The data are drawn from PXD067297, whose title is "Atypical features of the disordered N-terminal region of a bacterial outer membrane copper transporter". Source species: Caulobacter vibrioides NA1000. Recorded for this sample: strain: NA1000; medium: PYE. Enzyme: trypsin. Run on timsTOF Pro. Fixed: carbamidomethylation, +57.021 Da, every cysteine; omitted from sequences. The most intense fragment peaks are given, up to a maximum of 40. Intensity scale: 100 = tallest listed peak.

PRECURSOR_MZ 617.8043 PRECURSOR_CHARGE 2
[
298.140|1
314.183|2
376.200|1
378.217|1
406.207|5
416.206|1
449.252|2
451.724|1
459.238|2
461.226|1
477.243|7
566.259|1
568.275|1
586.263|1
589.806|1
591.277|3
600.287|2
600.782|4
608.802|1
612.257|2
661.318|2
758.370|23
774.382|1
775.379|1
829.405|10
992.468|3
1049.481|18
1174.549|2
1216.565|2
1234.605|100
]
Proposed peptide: GKGYAPAEGAADK - 0.99
Modifications: none
Theoretical neutral mass: 1233.5990 Da
Precursor error: -4.0 ppm
Bonds covered: 8 of 12
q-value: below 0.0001
Precursor neutral mass: 1233.594 Da
Stretches of unproven order: G1-K2, A7-E8, A11-K13
Peak labels: 298.140 int PAE, 378.217 a4, 406.207 b4, 416.206 b9(2+), 449.252 a5, 451.724 b10(2+), 459.238 b5-H2O, 477.243 b5, 608.802 parent-H2O(2+), 661.318 y7, 758.370 y8, 774.382 b8, 829.405 y9, 992.468 y10, 1049.481 y11, 1234.605 parent